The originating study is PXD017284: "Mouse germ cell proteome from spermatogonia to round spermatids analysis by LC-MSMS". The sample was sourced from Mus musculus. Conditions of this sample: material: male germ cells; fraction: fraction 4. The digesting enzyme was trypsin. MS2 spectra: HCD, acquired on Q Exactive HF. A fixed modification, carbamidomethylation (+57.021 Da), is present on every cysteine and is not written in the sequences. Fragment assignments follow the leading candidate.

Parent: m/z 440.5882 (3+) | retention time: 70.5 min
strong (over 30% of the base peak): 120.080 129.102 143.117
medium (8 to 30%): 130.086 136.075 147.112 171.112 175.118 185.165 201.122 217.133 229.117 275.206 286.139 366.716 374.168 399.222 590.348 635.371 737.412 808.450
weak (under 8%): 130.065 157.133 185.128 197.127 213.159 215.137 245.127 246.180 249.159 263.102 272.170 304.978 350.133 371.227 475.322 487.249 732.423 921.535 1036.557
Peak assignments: 147.112 is y1, 275.206 is y2, 475.322 is y4, 590.348 is y5, 737.412 is y6, 808.450 is y7, 921.535 is y8, 1036.557 is y9, 171.112 is b2, 399.222 is b4, 129.102 is y1-H2O, 130.086 is y1-NH3, 143.117 is a2, 371.227 is a4, 157.133 is internal LA-CO, 185.128 is internal LA, 201.122 is internal SL, 229.117 is internal LD, 263.102 is internal FD, 286.139 is internal GLD, 350.133 is internal FDS, 120.080 is Imm-F
Proposed peptides: {"IGLDLAFDSLKK": "99%"}
Formula: C61H102N14O18
Monoisotopic mass: 1318.7497 Da
Precursor error: -5.2 ppm
Explained intensity: 74%
Bond coverage: 9 of 11
Source protein: Spatacsin (Spg11, Q3UHA3)
Residues: 717-728
Protein's organism: Mus musculus
Measured neutral mass: 1318.743 Da